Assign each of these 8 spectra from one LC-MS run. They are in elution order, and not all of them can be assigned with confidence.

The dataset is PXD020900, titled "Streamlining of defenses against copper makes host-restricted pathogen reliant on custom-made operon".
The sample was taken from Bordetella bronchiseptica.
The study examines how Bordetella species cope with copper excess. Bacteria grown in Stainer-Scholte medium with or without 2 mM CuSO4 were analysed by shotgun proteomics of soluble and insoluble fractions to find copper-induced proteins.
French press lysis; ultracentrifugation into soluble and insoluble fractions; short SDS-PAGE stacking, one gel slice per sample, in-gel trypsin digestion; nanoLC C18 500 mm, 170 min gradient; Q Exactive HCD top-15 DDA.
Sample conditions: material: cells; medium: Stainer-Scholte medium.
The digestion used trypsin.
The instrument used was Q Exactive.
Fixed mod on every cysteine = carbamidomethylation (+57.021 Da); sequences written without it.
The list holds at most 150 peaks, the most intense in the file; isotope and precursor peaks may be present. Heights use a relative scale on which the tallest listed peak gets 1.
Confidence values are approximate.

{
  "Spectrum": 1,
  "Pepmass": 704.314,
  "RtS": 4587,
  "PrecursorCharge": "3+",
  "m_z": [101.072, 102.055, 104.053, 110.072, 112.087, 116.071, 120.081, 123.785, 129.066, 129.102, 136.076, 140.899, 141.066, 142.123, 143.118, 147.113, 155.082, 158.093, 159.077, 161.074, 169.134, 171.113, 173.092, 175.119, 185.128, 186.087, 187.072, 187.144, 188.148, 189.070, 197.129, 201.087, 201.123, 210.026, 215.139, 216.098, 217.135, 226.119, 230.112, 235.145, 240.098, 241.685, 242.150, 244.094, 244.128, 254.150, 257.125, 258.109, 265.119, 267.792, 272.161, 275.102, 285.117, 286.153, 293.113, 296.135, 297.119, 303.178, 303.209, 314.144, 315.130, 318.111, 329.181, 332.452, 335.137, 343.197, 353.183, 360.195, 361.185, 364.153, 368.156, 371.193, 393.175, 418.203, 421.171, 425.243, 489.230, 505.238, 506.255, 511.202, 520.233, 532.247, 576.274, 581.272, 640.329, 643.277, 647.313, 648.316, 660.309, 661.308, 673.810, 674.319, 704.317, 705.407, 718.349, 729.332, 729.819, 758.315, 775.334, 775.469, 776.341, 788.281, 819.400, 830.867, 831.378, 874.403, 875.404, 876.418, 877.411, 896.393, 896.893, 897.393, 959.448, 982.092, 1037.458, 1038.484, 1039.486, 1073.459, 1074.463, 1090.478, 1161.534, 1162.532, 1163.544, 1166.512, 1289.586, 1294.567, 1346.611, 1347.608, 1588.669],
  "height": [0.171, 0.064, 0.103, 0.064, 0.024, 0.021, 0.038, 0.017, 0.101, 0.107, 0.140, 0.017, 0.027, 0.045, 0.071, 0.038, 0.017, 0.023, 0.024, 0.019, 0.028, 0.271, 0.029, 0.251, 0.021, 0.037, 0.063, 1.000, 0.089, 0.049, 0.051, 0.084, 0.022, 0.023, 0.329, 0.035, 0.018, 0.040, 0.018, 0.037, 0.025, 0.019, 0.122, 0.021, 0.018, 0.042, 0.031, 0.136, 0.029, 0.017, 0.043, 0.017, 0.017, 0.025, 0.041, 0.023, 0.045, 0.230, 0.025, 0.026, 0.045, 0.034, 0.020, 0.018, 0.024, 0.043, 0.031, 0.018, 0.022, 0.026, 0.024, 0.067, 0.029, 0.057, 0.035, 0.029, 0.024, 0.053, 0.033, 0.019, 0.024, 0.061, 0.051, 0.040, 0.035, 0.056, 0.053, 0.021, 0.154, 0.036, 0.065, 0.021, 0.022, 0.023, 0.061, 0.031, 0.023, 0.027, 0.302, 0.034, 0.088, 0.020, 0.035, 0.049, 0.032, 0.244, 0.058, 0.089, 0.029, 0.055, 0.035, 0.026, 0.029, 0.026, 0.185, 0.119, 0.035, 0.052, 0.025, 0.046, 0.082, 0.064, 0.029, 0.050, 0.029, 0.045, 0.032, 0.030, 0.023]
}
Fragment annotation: no ion series assigned
Best hit: no peptide assigned
Part of the spectrum fits: LGAEYVDQNDQR (2+), giving b2+ 171.11, y1+ 175.12, b3+ 242.15, y2+ 303.18, b4+ 371.19, y3+ 418.20, y4+ 532.25, y5+ 660.31, y6+ 775.33, y7+ 874.40, y8+ 1037.46, y9+ 1166.51, y11+ 1294.57

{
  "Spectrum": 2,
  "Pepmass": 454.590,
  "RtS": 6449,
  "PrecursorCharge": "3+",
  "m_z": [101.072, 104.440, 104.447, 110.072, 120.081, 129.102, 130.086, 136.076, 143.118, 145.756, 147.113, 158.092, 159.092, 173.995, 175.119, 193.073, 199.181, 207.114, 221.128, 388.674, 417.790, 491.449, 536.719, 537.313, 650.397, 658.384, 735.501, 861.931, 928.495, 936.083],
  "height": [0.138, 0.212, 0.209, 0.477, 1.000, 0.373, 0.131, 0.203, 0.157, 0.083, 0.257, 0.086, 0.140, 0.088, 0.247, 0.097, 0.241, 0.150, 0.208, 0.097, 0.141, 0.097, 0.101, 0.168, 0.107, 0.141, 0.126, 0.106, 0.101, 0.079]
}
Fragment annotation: no ion series assigned
Best hit: no confident match

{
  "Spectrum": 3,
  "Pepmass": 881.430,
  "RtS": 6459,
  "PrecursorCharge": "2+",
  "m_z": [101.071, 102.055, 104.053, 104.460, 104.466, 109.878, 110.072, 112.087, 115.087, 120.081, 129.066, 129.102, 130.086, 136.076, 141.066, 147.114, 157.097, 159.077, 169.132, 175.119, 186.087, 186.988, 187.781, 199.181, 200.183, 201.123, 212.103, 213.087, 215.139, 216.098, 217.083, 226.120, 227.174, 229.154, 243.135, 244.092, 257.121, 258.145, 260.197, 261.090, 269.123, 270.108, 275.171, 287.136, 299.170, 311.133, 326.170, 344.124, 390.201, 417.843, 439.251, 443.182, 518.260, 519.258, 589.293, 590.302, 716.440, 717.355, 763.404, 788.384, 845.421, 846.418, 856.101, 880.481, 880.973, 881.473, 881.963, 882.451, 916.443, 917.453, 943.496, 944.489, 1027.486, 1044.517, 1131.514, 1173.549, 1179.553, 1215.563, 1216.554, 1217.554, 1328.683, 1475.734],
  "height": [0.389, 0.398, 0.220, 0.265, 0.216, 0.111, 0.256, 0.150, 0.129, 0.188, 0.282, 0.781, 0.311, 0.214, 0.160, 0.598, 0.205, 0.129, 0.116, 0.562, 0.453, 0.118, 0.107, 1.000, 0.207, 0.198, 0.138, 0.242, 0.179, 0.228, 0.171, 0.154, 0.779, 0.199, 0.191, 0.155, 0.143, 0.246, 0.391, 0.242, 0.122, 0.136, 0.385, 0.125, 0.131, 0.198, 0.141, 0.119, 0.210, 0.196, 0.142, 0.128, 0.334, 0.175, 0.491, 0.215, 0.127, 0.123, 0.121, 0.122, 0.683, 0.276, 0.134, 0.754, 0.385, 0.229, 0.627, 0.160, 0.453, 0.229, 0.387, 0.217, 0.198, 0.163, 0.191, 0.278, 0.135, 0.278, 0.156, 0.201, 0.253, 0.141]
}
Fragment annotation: no ion series assigned
Best hit: no reliable match
Part of the spectrum fits: LIETMEQAGAQAGADQK (2+), giving y1+ 147.11, b2+ 227.17, y2+ 275.17, y3+ 390.20, y5+ 518.26, y6+ 589.29, y7+ 717.36, y8+ 788.38, b8+ 916.44, y12+ 1173.55

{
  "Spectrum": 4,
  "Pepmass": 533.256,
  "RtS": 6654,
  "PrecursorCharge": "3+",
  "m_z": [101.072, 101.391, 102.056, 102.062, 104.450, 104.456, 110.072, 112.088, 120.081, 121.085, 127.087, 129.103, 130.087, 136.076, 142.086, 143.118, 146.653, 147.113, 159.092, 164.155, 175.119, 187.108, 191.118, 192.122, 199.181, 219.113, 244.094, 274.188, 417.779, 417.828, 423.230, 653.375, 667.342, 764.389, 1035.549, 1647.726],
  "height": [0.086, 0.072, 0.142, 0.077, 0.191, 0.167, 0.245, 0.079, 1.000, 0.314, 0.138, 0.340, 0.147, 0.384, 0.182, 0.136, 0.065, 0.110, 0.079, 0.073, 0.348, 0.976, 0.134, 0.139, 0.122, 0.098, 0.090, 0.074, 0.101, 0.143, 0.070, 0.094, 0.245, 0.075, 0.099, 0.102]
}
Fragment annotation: no ion series assigned
Best hit: none found

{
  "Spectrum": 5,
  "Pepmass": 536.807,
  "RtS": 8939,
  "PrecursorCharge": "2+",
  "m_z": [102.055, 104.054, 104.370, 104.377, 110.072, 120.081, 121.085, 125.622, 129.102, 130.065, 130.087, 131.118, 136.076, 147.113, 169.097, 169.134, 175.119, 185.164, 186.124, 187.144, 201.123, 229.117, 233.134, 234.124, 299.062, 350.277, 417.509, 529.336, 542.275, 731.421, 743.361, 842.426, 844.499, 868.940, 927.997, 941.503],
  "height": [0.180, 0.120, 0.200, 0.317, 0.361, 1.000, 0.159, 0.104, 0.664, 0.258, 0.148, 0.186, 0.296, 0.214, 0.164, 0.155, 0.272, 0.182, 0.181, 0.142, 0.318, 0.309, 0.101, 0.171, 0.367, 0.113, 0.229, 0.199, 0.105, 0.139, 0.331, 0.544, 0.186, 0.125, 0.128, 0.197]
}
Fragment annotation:
ion	m/z
Imm-E	102.06
Imm-M	104.05
y1-H2O+	129.10
y1-NH3+	130.09
y1+	147.11
a2+	201.12
b2+	229.12
y5+	529.34
y7+	731.42
y8+	844.50
Best hit: VELAMPSVVK
Probability: 85%

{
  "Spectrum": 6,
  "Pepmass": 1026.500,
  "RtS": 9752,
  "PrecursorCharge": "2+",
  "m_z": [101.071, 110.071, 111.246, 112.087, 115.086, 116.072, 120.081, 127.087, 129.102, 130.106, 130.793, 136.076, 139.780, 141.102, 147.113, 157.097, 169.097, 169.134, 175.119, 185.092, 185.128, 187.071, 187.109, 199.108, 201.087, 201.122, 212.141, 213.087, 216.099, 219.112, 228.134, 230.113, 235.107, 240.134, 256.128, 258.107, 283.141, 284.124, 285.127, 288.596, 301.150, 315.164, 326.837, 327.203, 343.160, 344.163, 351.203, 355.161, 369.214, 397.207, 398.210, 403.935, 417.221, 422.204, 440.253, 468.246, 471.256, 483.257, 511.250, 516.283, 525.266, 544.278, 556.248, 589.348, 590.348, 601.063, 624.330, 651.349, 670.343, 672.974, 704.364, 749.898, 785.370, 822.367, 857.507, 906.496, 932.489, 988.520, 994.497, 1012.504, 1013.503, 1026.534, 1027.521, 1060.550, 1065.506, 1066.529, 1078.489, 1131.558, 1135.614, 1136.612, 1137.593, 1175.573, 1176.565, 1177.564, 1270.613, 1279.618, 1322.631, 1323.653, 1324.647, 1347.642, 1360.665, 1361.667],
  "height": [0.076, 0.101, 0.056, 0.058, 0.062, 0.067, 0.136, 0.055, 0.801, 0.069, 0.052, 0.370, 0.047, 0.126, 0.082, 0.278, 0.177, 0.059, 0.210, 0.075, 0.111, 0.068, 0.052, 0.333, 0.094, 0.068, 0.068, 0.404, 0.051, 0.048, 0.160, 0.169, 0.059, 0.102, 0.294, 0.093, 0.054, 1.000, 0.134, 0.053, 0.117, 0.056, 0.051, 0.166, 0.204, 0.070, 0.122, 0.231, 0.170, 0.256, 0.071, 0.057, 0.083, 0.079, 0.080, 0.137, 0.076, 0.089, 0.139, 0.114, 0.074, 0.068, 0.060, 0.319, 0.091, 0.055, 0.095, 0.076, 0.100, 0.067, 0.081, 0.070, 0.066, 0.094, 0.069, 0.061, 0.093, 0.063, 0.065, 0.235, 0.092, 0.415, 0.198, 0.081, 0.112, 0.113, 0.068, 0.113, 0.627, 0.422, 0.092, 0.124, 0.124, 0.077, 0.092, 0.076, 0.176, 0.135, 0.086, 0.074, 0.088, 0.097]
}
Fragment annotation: no ion series assigned
Best hit: no confident match

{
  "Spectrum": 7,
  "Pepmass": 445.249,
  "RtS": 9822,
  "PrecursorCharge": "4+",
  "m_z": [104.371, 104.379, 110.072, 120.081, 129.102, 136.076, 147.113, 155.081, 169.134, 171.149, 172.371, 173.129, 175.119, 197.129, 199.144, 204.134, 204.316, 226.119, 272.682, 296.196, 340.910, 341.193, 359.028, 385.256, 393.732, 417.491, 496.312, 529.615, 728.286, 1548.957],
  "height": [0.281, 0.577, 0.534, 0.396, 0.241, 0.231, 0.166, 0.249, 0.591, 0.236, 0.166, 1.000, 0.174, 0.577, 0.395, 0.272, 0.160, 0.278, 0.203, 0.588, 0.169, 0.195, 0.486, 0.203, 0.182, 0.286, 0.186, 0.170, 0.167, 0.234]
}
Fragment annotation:
ion	m/z
Imm-H	110.07
Imm-F	120.08
y1-H2O+	129.10
y1+	147.11
a2+	173.13
y2+	204.13
internal PGA	226.12
internal PVV	296.20
y3+	341.19
b5+	496.31
Best hit: SLPVVVVPGASHFFHGK
Probability: 90%

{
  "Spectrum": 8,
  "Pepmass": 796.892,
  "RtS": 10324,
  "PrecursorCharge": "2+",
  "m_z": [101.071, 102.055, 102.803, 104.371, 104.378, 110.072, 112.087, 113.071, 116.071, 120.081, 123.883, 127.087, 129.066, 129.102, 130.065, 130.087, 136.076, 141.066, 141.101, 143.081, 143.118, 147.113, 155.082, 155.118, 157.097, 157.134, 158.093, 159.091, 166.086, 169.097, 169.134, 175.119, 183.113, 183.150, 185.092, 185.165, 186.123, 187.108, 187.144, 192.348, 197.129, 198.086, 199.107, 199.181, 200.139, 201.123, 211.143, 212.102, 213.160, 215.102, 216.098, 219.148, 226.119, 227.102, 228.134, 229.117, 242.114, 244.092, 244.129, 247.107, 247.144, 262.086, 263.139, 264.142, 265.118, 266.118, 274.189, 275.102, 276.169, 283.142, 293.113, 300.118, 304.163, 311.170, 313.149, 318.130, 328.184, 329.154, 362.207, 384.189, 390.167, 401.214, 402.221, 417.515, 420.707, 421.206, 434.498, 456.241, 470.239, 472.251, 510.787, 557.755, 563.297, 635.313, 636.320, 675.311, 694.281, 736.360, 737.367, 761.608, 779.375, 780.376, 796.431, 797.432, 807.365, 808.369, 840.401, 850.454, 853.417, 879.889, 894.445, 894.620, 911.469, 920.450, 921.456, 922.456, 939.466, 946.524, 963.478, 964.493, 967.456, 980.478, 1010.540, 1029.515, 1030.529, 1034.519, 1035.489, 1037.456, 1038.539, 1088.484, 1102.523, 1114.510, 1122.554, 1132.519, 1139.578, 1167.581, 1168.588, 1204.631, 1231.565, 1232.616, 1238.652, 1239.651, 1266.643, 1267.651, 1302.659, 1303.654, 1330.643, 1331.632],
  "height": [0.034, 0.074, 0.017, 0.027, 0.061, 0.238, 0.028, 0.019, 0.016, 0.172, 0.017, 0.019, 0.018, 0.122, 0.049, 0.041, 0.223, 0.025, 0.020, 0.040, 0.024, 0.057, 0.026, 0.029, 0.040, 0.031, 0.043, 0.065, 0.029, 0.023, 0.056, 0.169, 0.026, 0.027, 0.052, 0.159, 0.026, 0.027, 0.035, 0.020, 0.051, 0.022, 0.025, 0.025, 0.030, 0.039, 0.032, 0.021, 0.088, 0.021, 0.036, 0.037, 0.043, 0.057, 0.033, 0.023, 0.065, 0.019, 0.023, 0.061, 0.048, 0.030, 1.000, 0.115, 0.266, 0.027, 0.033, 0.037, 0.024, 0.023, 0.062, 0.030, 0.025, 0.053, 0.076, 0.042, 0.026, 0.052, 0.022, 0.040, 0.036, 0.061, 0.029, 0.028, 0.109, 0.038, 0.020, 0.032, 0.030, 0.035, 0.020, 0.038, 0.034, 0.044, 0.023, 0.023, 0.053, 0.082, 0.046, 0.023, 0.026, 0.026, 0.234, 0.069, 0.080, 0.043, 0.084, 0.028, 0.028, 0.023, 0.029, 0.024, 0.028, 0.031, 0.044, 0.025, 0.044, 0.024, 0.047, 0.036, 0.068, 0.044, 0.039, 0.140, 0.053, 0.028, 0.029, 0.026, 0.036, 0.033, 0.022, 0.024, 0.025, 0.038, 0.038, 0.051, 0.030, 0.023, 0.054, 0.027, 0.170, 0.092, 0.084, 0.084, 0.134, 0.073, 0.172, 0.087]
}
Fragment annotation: no ion series assigned
Best hit: none found